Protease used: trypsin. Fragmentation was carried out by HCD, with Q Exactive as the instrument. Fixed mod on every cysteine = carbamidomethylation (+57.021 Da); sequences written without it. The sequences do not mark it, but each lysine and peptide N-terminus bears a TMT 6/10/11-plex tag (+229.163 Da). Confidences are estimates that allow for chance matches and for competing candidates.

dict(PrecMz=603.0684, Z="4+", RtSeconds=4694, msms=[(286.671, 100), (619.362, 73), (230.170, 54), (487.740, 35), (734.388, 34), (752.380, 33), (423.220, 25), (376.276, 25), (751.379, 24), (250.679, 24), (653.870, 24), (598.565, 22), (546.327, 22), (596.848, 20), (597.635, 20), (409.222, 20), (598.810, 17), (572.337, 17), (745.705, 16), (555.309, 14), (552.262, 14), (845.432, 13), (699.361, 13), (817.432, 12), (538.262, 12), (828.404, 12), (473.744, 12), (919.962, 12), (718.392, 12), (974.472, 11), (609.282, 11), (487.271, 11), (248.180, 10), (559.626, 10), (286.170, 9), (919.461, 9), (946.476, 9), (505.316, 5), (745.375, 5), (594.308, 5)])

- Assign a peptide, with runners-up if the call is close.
    RADSGEEENTKN[+0.9840]GGEK (99%)

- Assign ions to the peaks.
  376.276 -> y1, 505.316 -> y2, 619.362 -> y4, 734.388 -> y5, 546.327 -> y6^2+, 596.848 -> y7^2+, 653.870 -> y8^2+, 718.392 -> y9^2+, 919.461 -> y13^2+, 572.337 -> b3, 286.671 -> b3^2+, 845.432 -> b6, 423.220 -> b6^2+, 974.472 -> b7, 487.740 -> b7^2+, 552.262 -> b8^2+, 609.282 -> b9^2+, 597.635 -> b12^3+, 555.309 -> b3-17, 699.361 -> b5-17, 828.404 -> b6-17, 817.432 -> a6, 946.476 -> a7, 598.565 -> p-18^4+, 598.810 -> p-17^4+, 230.170 -> tag ion, 919.962 -> y13^2+ M+1